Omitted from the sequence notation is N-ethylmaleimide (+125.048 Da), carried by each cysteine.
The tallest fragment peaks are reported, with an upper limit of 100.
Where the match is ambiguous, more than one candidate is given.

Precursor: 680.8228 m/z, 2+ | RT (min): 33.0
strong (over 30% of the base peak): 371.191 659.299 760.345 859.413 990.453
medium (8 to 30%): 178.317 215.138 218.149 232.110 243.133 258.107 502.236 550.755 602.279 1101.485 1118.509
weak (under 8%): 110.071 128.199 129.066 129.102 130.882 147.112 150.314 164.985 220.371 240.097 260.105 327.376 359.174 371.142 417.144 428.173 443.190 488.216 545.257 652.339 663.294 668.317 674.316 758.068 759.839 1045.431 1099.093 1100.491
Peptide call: IEQMVTGGPDDAK
Estimated probability: 99%
Other possibilities: none close
Modified residues: none
Molecular formula: C56H93N15O22S
Theoretical neutral mass: 1359.6340 Da
Explained intensity: 82%
Backbone bonds with an ion: 9 of 12
Observed mass: 1359.631 Da
Stretches of unproven order: I1-E2, P9-D11
Peaks accounted for:
mz,ion
760.35,y8
859.41,y9
990.45,y10
371.19,b3
659.30,y7
550.76,y11-H2O^2
1118.51,y11
215.14,a2
602.28,y6
243.13,b2
502.24,b4
1101.49,y11-NH3
218.15,y2
258.11,int. EQ
232.11,int. QM-CO
129.10,y1-H2O
1100.49,y11-H2O
240.10,int. EQ-H2O
545.26,y5
147.11,y1
488.22,int. EQMV
359.17,int. QMV
260.11,int. QM

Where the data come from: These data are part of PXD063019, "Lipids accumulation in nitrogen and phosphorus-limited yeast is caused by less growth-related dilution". Species listed for the study: Yarrowia lipolytica and Rhodotorula toruloides. Experimental condition: strain: IFO0880; material: cells; method: label-free data-dependent acquisition, Orbitrap Fusion Lumos. Protease: trypsin. The method of fragmentation was HCD.